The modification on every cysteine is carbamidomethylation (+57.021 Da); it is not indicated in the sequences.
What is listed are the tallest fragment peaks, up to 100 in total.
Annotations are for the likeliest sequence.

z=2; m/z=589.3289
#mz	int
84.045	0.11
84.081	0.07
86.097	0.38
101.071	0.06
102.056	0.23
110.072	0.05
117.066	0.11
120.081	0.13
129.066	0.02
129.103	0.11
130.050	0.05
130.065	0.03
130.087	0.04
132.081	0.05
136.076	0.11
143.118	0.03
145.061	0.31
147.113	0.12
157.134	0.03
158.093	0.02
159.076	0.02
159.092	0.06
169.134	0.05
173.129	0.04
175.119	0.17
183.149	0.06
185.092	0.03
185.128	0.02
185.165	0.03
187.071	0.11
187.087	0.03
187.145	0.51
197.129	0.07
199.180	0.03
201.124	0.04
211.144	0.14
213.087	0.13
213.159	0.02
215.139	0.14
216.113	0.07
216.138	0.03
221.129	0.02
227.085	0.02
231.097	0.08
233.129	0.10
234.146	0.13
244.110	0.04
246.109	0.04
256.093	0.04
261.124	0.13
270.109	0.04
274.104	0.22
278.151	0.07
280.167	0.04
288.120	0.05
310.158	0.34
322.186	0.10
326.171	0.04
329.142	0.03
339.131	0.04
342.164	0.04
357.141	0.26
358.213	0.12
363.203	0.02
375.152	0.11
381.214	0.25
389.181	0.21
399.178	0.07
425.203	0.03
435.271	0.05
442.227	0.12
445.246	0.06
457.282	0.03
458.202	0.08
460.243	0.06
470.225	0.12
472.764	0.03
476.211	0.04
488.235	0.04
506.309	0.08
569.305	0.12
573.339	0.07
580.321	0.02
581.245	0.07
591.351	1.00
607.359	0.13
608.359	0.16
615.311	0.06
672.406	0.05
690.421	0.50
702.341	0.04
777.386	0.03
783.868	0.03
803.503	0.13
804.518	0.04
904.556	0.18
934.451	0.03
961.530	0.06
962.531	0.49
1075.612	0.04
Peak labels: y5 591.351, int TI-CO 187.145, y6 690.421, immonium L/I 86.097, b2 145.061, b4-H2O 357.141, y3 381.214, immonium E 102.056, b3 274.104, y8 904.556, int PL 211.144, int TI 215.139, y2 234.146, int ET-H2O 213.087, y7 803.503, immonium F 120.081, y1 147.113, int PLF 358.213, b5-H2O 470.225, b4 375.152, a2 117.066, y1-H2O 129.103, immonium E-H2O 84.045, int GE 187.071, int ET 231.097, immonium K-NH3 84.081, int VP 197.129, y5-H2O 573.339, int PLFS 445.246, a5 460.243, int PL-CO 183.149, int GET 288.120, int VP-CO 169.134, y6-H2O 672.406, b3-H2O 256.093, y1-NH3 130.087, int GET-H2O 270.109, b5 488.235, a3 246.109, int IV-CO 185.165, y2-H2O 216.138, int VPLF 457.282, y3-H2O 363.203, precursor-H2O^2 580.321, int GE-CO 159.076, int IV 213.159
Proposed peptide: SGETIVPLFSK 99%
Precursor mass error: +3.6 ppm
Share of listed intensity explained: 62%
Bond coverage: 8 of 10
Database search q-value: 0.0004
Specificity: one end was not made by the enzyme
Residues the ladder does not order: S1-G2, P7-L8

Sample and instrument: The sample was prepared from Sordaria macrospora. Conditions of this sample: material: mycelium; medium: Sordaria Westergaard's medium with 50 nM biotin and 40 mg/L arginine; time: 4 days growth; treatment: biotin boost 10 µM, 30 min; extract: biotin affinity purification (Strep-Tactin). Protease for the digest: trypsin. Acquisition instrument: Q Exactive HF. Peaks come from MaxQuant's processed lists, in which most multiply charged fragments are given as 1+.